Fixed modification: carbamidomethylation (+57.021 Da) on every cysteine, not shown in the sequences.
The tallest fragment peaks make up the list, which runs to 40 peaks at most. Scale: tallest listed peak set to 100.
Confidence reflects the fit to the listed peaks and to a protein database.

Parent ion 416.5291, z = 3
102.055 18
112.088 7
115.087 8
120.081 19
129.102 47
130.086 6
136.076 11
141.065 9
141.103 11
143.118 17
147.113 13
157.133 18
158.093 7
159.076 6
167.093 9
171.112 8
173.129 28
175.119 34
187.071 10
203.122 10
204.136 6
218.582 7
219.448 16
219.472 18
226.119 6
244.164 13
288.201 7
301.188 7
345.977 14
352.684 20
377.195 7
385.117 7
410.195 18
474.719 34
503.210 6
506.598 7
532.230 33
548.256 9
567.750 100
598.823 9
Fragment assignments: y1 +R at 175.119, y2 +W(+15.99) at 377.195, y4 +GN at 548.256, y5^2+ +R at 352.684, y6^2+ +D at 410.195, y7^2+ +E at 474.719, y8^2+ +D at 532.230, y9^2+ +A at 567.750, y1-NH3 at 158.093, a2 at 157.133, internal AD-CO at 159.076, internal AD at 187.071, Imm-E at 102.055, Imm-R-NH3 at 112.088
Peptide call: IADEDRGNW(+15.99)R
Confidence: 0.90
Modified residues: oxidation on W9
Formula: C51H78N18O19
Calculated monoisotopic mass: 1246.5691 Da
Precursor mass error: -2.9 ppm
Backbone bonds with an ion: 8 of 9
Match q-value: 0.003
Taxon: Homo sapiens
Observed mass: 1246.565 Da
Order not shown by the fragments: G7-N8

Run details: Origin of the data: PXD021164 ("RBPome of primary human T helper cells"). The material is from Homo sapiens. The study maps RNA-binding proteins (the RBPome) of primary T helper cells by UV crosslinking followed by oligo-dT RNA interactome capture and orthogonal organic phase separation. This human RNA interactome capture subset compares UV-crosslinked with non-crosslinked CD4+ T cell blasts cultured under TH0 conditions from separate donors, plus one induced regulatory T cell sample. Sample conditions: material: CD4+ T helper cells (TH0 culture); treatment: UV crosslinking; extract: oligo-dT RNA interactome capture eluate, RNase treated. The protease here was trypsin. Fragmentation was carried out by HCD, with Q Exactive HF as the instrument.